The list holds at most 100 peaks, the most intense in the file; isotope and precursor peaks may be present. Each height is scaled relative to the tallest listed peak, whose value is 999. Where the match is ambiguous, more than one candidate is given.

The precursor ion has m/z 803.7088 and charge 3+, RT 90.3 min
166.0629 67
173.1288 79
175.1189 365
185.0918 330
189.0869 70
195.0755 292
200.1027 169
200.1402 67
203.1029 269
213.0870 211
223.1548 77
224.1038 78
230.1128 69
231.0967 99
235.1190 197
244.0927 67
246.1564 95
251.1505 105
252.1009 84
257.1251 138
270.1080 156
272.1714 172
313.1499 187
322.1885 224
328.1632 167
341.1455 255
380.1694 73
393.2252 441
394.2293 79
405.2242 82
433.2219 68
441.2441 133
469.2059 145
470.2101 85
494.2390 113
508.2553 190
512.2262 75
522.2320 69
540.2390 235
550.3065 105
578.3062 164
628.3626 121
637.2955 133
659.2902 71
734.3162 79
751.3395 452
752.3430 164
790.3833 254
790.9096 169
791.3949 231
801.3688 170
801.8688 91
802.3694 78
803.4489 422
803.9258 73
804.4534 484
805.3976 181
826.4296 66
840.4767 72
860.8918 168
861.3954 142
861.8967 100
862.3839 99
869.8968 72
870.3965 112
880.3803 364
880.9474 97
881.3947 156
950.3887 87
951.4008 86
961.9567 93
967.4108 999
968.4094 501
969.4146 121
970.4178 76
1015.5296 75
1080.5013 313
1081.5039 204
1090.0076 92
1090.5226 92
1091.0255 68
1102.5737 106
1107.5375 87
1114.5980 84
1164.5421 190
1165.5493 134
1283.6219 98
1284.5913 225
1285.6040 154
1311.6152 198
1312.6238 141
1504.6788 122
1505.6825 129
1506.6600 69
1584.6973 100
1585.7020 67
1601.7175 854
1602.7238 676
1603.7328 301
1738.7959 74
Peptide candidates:
1) ETGAQAIHPGYGFLSENEDFAR | 99%
Error: +0.5 ppm | Matched intensity: 71% | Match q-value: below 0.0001 | Protein: Acetyl-CoA carboxylase, biotin carboxylase subunit (accC, Q1LQT2) | Position in protein: 72-93 | Taxon: Cupriavidus metallidurans
Matched peaks:
175.1189 → y1
246.1564 → y2
393.2252 → y3
508.2553 → y4
637.2955 → y5
751.3395 → y6
880.3803 → y7
967.4108 → y8
1080.5013 → y9
1284.5913 → y11
1504.6788 → y13
1601.7175 → y14
801.3688 → y14++
1738.7959 → y15
869.8968 → y15++
961.9567 → y17++
1090.0076 → y20++
231.0967 → b2
734.3162 → y6-NH3
862.3839 → y7-H2O
950.3887 → y8-NH3
1584.6973 → y14-NH3
860.8918 → y15-H2O++
213.0870 → b2-H2O
270.1080 → b3-H2O
341.1455 → b4-H2O
469.2059 → b5-H2O
540.2390 → b6-H2O
790.3833 → b8-H2O
1107.5375 → b11-H2O
1164.5421 → b12-H2O
1311.6152 → b13-H2O
203.1029 → a2
200.1027 → AQ internal
223.1548 → IH-CO internal
230.1128 → TGA internal
235.1190 → HP internal
244.0927 → EN internal
251.1505 → IH internal
257.1251 → GAQ internal
322.1885 → AIH internal
328.1632 → GAQA internal
405.2242 → IHPG internal
522.2320 → PGYGF internal
394.2293 → y3 isotope
470.2101 → b5-H2O isotope
752.3430 → y6 isotope
801.8688 → y14++ isotope
802.3694 → y14++ 2nd isotope
861.3954 → y15-H2O++ isotope
861.8967 → y15-H2O++ 2nd isotope
870.3965 → y15++ isotope
968.4094 → y8 isotope
969.4146 → y8 2nd isotope
970.4178 → y8 3rd isotope
1081.5039 → y9 isotope
1165.5493 → b12-H2O isotope
1285.6040 → y11 isotope
1312.6238 → b13-H2O isotope
1505.6825 → y13 isotope
1585.7020 → y14-NH3 isotope
1602.7238 → y14 isotope
1603.7328 → y14 2nd isotope

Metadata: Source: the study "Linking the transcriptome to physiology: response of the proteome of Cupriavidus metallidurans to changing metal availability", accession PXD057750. Organism: Cupriavidus metallidurans CH34. Digestion protease: trypsin. Fragmentation was carried out by HCD, with Orbitrap Exploris 480 as the instrument.